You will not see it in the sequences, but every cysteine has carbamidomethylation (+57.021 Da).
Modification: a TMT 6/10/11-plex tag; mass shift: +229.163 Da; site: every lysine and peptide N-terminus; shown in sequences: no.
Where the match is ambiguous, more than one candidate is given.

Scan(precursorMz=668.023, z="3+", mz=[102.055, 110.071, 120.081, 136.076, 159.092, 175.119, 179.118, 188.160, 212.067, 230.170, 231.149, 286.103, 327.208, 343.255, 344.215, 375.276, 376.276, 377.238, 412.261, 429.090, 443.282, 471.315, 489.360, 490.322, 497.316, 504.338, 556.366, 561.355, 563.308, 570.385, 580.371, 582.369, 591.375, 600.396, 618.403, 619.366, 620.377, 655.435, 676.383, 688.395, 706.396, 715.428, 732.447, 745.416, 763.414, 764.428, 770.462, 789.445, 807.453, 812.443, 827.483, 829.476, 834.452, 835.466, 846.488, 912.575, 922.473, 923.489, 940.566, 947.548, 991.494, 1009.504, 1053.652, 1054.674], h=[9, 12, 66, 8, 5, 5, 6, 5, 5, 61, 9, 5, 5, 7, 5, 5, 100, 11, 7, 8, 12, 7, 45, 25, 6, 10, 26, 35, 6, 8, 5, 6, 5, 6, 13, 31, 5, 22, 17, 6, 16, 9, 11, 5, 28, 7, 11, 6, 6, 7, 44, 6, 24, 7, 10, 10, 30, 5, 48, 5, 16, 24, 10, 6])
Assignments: 376.276 (y1 +K) | 489.360 (y2 +L) | 618.403 (y3 +E) | 732.447 (y4 +N) | 846.488 (y5 +N) | 377.238 (b1 +F) | 490.322 (b2 +L) | 619.366 (b3 +E) | 706.396 (b4 +S) | 922.473 (b6 +TD) | 1009.504 (b7 +S) | 600.396 (y3-18) | 991.494 (b7-18) | 591.375 (a3) | 102.055 (E immonium) | 120.081 (F immonium) | 230.170 (intact tag)
Assignment: FLESTDSFNNELK, 99%
Mods: only the fixed ones
Chemical formula: C84[13C]8H142N18[15N]2O29
Intensity explained: 48%
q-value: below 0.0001
Species: Rattus norvegicus
Neutral mass: 2001.047 Da
Order not fixed by the main ion series: T5-D6

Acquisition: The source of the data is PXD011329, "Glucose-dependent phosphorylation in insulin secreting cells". The sample was sourced from Rattus norvegicus. Sample conditions: strain: INS-1E; material: cell lysate; medium: Krebs-Ringer bicarbonate HEPES buffer; multiplexed conditions: high glucose 16.7 mM and low glucose 2.5 mM at 5, 30 and 60 min. enzyme=trypsin. Data were collected on LTQ Orbitrap Elite.